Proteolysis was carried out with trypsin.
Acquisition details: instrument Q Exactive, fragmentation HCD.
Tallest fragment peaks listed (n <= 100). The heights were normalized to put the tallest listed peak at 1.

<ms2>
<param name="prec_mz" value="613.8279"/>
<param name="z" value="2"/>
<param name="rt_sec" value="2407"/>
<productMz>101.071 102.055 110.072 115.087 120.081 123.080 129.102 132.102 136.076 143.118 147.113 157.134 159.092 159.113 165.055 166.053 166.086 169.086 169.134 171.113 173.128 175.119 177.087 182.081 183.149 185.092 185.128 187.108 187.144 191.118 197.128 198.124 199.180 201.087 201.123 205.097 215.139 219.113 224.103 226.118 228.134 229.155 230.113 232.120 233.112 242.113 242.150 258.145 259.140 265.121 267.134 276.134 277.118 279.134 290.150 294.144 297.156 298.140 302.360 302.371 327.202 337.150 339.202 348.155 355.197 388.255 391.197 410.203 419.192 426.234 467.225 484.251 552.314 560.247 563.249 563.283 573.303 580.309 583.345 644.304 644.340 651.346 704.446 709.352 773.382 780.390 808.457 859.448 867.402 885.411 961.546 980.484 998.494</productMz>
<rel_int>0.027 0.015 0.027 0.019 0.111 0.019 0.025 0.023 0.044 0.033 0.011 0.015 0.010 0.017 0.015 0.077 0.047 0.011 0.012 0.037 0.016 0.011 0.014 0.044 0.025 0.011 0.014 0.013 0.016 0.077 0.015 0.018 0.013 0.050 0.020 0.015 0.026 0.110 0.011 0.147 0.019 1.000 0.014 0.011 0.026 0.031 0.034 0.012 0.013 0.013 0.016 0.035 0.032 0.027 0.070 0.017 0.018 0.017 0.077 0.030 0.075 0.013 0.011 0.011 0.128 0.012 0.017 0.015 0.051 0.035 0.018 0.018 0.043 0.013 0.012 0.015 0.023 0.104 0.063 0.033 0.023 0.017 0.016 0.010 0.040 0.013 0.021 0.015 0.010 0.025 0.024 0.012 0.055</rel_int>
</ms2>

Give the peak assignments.
y1 = 132.102, y2 = 229.155, y6 = 583.345, y8 = 808.457, b2 = 219.113, b3 = 290.150, b4 = 419.192, b6 = 644.304, b9 = 885.411, b10 = 998.494, b9-H2O = 867.402, b10-H2O = 980.484, a2 = 191.118, a4 = 391.197, internal-GL-CO = 143.118, internal-GL = 171.113, internal-PS = 185.092, internal-PQ-CO = 198.124, internal-AE = 201.087, internal-PSG-H2O = 224.103, internal-PQ = 226.118, internal-PSG = 242.113, internal-SGL = 258.145, internal-AEP = 298.140, internal-FAE = 348.155, internal-PSGL = 355.197, internal-PQPS = 410.203, internal-PQPSG = 467.225, internal-PQPSGL = 580.309, Imm-Q = 101.071, Imm-E = 102.055, Imm-F = 120.081

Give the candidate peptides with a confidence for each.
AFAEPQPSGLPL - 99%

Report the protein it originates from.
Alpha-2-macroglobulin (NCTC12000_01797, A0A378K9B0), residues 715 to 726; number of other genes with the same peptide: 5.

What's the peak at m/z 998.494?
m/z 998.494, ion b10, the first 10 residues (AFAEPQPSGL), charge 1+.

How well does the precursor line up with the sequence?
The error is +5.7 ppm, given a calculated m/z of 613.8244.

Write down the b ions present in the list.
b2, b3, b4, b6, b9 and b10.